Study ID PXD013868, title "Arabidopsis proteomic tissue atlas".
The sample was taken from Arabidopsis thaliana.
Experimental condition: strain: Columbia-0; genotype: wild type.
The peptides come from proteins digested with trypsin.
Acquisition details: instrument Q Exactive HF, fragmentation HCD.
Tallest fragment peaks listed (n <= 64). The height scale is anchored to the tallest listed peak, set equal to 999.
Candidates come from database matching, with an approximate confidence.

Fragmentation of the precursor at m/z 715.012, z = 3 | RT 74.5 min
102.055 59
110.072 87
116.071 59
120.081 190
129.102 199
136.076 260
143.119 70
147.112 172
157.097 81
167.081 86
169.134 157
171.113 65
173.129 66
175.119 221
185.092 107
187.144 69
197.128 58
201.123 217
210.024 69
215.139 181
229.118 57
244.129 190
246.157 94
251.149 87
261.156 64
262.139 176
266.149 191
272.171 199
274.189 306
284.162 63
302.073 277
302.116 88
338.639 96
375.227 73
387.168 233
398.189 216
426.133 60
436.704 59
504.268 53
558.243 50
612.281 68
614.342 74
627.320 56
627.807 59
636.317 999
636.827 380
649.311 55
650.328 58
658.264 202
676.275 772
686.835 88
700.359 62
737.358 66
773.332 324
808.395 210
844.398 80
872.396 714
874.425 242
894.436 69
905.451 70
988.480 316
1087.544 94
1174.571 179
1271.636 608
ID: LHM(ox)YDPVPSVNC(cam)PLELDK [99%]
Mods: oxidation on M3 and carbamidomethylation on C12; Formula: C94H147N23O30S2; Observed mass: 2142.014 Da
Peak labels: 102.055 (imm(E)), 110.072 (imm(H)), 129.102 (y1-H2O), 136.076 (imm(Y)), 147.112 (y1), 157.097 (int PS-CO), 167.081 (int PS-H2O), 169.134 (int PV-CO), 185.092 (int PS), 197.128 (int PV), 201.123 (int LD-CO), 229.118 (int LD), 244.129 (y2-H2O), 251.149 (b2), 262.139 (y2), 266.149 (int VPS-H2O), 284.162 (int VPS), 338.639 (b5++), 375.227 (y3), 387.168 (b6++), 398.189 (b3), 426.133 (int M(ox)YD), 436.704 (b7++), 504.268 (y4), 612.281 (b5-CH4SO), 627.320 (y11-H2O++), 627.807 (y11-NH3++), 636.317 (y11++), 658.264 (b5-H2O), 676.275 (b5), 773.332 (b6), 808.395 (b7-CH4SO), 844.398 (a7), 872.396 (b7), 874.425 (y7), 905.451 (b8-CH4SO), 988.480 (y8), 1087.544 (y9), 1174.571 (y10), 1271.636 (y11)